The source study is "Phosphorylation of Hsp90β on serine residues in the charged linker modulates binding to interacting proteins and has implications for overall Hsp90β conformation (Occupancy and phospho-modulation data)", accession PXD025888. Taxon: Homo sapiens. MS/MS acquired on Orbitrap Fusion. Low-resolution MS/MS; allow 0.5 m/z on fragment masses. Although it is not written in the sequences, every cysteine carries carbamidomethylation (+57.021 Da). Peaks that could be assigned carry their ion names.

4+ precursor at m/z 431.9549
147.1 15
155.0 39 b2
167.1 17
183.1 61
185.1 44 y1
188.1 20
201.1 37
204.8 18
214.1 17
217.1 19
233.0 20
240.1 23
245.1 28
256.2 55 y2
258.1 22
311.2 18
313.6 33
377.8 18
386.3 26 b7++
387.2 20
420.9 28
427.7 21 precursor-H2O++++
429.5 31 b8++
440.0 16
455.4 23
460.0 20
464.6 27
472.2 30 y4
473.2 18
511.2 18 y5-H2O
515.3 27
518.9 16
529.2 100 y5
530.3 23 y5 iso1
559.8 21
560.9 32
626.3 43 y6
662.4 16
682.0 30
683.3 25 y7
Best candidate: GPHHLDNSSPGPGSEAR(+10.01) (confident, 99%)
Mods: a heavy SILAC label on R17
Formula: C64[13C]6H107N21[15N]4O26
Error: +0.2 ppm
Intensity explained: 41%
Organism: Homo sapiens
Precursor neutral mass: 1723.790 Da
Order not fixed by the main ion series: G1-P2, H3-N7, S9-P10, S14-E15